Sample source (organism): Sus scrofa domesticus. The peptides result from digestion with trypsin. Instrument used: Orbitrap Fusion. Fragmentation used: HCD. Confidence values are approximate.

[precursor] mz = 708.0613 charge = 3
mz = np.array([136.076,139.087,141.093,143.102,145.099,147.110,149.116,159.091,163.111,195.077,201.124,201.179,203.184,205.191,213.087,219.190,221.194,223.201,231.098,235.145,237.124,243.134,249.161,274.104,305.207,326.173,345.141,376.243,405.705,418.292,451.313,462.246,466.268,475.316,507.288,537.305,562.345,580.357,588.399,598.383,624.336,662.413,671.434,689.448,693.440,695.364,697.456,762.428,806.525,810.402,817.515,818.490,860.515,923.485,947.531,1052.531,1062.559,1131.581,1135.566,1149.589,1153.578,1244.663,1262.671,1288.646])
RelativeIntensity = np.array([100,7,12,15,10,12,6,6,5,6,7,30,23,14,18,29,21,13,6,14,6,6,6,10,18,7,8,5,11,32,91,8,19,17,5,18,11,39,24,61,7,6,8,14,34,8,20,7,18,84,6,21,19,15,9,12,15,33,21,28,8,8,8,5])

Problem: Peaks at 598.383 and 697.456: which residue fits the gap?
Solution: gap=99.073; residue=valine (V); residue mass=99.068

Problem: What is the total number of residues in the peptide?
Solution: Residues: 13.

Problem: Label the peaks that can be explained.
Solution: Y immonium 136.076; SI internal 201.124; TE-H2O internal 213.087; TE internal 231.098; b1 418.292; y1 451.313; b2 475.316; b3 588.399; y2 598.383; b4-H2O 671.434; b4 689.448; y3 697.456; b5 818.490; y4 860.515; b6 947.531; b7 1062.559; b8-H2O 1131.581; b8 1149.589; b9-H2O 1244.663; b9 1262.671

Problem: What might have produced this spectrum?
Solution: [+304.2054]-LGLTEEDSIYVFK[+304.2054] (near certain, 99%)

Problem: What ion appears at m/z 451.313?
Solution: m/z 451.313 is due to y1, that is, the last residue (K), charge 1+.

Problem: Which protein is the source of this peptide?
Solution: Calsequestrin (CASQ1, A0A8D0QQ55), residues 121 to 133.